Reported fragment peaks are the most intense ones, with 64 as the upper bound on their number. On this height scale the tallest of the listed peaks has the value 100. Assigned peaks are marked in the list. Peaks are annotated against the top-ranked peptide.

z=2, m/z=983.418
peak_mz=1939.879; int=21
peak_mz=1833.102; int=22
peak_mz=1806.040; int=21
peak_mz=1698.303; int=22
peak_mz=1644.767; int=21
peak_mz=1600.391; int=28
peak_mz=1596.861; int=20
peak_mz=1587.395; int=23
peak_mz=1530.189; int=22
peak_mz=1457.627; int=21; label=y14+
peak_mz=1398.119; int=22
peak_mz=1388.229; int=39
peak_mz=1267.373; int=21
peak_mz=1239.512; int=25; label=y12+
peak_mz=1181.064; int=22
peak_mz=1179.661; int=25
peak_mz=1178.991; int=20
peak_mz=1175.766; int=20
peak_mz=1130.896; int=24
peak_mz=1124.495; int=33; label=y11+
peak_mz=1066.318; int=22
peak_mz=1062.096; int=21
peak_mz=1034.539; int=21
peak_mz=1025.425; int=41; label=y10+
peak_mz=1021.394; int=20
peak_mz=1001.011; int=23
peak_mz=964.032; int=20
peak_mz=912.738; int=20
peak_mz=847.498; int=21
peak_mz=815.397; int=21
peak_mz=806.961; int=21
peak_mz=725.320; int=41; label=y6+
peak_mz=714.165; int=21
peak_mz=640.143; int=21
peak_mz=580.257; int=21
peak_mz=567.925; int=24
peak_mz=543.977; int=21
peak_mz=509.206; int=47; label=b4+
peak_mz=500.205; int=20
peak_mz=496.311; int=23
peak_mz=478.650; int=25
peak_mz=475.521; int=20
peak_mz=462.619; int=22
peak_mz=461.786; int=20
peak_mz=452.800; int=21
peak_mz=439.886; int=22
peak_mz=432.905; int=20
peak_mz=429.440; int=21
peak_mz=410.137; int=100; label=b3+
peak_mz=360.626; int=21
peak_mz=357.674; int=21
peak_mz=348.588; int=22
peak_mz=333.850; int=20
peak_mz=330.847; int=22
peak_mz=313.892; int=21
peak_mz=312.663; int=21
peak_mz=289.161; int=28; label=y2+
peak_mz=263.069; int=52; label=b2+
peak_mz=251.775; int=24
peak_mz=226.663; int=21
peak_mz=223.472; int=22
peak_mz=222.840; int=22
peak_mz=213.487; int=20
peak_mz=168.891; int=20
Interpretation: M[Oxidation]DFVFADVAGGDGTYDNR - probable
Modifications: oxidation on M1 | Chemical formula: C84H120N22O31S | Calculated monoisotopic mass: 1964.8211 Da | Bond coverage: 8 of 17 | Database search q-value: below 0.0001

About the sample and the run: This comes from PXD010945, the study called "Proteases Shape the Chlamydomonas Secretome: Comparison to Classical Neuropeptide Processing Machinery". Sample organism: Chlamydomonas reinhardtii. Conditions of this sample: material: soluble secretome of mating gametes; extract: SDS-PAGE gel slice, tryptic digest. Proteolysis was carried out with trypsin. Spectra were acquired on Orbitrap Fusion.